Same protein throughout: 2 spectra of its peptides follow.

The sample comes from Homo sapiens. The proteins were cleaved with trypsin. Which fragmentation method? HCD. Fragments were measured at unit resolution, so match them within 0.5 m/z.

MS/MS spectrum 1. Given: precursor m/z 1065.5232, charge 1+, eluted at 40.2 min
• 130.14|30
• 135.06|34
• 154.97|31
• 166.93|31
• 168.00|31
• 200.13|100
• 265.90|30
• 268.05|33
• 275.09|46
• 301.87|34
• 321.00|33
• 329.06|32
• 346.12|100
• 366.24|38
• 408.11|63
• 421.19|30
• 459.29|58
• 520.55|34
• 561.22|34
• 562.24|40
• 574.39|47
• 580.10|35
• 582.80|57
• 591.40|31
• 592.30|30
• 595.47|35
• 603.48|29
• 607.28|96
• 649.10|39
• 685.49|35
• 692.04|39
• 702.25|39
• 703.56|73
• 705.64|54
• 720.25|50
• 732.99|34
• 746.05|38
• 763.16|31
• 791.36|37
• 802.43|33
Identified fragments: y1-NH3 (130.14); b2 (200.13); y2 (275.09); y3 (346.12); y4 (459.29); y5 (574.39); b5 (607.28); b6-H2O (702.25); y6 (703.56); b6 (720.25); b7 (791.36)
Peptide call: AQYEDIAQK (99%)

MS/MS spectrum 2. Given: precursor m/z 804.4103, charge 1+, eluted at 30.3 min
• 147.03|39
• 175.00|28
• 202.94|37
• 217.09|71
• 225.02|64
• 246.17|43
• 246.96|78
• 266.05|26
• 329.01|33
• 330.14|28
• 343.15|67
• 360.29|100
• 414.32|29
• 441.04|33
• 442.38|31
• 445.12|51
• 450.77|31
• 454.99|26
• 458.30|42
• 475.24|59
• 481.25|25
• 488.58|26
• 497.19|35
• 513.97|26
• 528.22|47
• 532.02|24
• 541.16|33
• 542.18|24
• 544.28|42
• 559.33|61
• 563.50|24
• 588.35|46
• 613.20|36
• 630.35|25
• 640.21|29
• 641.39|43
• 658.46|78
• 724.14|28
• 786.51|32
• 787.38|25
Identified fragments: y1 (147.03); b2 (217.09); y2 (246.17); y3-NH3 (343.15); y3 (360.29); b4 (445.12); y4-NH3 (458.30); y4 (475.24); b5-H2O (541.16); b5 (559.33); y5 (588.35); a6 (630.35); b6-H2O (640.21); b6 (658.46); prec-H2O (786.51)
Peptide call: SEIDNVK (99%)

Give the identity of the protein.
Keratin, type II cytoskeletal 1 (KRT1, P04264).

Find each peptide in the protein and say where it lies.
AQYEDIAQK (356-364), SEIDNVK (410-416).

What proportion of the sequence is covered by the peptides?
The sequence coverage is 16 of 644 residues, equal to 2%.